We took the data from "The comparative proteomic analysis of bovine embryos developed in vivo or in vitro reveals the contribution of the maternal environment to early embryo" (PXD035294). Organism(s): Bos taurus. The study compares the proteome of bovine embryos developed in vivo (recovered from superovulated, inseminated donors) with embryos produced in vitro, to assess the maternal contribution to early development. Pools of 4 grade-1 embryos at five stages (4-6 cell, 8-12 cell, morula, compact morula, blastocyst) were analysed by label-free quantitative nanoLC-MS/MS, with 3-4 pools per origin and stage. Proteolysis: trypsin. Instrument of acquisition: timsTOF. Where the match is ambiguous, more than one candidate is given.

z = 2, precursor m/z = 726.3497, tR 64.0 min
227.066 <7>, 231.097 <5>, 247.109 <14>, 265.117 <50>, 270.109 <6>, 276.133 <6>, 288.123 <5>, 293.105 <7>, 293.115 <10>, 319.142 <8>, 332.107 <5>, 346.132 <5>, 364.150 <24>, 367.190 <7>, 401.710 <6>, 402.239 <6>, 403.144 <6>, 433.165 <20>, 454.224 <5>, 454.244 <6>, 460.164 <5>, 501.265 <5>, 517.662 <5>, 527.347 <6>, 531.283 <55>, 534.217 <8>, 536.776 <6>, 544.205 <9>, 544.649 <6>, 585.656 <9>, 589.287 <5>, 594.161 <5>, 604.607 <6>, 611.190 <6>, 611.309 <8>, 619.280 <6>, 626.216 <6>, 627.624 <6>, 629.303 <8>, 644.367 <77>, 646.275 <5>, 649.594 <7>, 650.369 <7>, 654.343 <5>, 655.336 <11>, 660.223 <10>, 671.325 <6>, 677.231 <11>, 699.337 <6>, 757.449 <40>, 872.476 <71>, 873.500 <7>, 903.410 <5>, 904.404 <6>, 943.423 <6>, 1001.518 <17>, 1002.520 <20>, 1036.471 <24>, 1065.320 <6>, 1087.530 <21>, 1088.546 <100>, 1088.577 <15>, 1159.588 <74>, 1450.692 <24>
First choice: EYASEDLLENIR
P(correct): 0.99
Formula: C62H98N16O24; Theoretical neutral mass: 1450.6940 Da; Error: -6.3 ppm; Explained intensity: 63%; Cleavages seen: 8 of 11; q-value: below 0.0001; Protein: Kinetochore protein NDC80 (NDC80, E1BF82); Position in protein: 613-624; Order taken from the database: E1-Y2, N10-R12
What each peak is: a2 = 265.117 | b2 = 293.115 | int(SED) = 332.107 | b3-H2O = 346.132 | b3 = 364.150 | y3 = 402.239 | int(ASED) = 403.144 | b4-H2O = 433.165 | y8²⁺ = 501.265 | y4 = 531.283 | y5 = 644.367 | b6-H2O = 677.231 | y6 = 757.449 | y7 = 872.476 | b8-H2O = 903.410 | y8 = 1001.518 | y8 isotope = 1002.520 | y9 = 1088.546 | y10 = 1159.588